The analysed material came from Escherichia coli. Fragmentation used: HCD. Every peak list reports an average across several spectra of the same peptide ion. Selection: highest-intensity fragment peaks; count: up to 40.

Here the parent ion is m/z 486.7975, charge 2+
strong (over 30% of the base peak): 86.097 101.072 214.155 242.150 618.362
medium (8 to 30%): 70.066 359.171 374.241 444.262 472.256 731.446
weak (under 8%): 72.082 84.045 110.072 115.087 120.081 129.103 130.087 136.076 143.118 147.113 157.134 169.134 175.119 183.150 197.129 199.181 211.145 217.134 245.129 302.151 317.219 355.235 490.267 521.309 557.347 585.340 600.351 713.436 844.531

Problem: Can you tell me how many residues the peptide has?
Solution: Its length is 9 residues.

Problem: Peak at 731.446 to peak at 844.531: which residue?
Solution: Between the peaks lies a gap of 113.085, matching leucine or isoleucine (L/I), for which the residue mass is 113.084.

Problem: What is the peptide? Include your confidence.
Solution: (cam)-ALIPFGGIK
Probability: 0.99

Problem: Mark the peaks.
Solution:
| m/z | ion |
|---|---|
| 70.066 | immonium P |
| 86.097 | immonium L/I |
| 101.072 | a_1 |
| 120.081 | immonium F |
| 129.103 | y_1-18 |
| 130.087 | y_1-17 |
| 147.113 | y_1 |
| 183.150 | int(IP-28) |
| 211.145 | int(IP) |
| 214.155 | a_2 |
| 217.134 | int(PF-28) |
| 242.150 | b_2 |
| 245.129 | int(PF) |
| 302.151 | int(PFG) |
| 317.219 | y_3 |
| 355.235 | b_3 |
| 359.171 | int(PFGG) |
| 374.241 | y_4 |
| 472.256 | int(PFGGI) |
| 521.309 | y_5 |
| 618.362 | y_6 |
| 731.446 | y_7 |
| 844.531 | y_8 |

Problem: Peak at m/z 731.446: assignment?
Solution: The peak at m/z 731.446 is assigned to y_7, which represents the last 7 residues (IPFGGIK), charge 1+.

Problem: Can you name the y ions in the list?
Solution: y1, y3, y4, y5, y6, y7 and y8.

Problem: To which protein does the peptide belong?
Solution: Formate acetyltransferase 1 (pflB, P09373), residues 109 to 117.

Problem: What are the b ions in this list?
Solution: b2 and b3.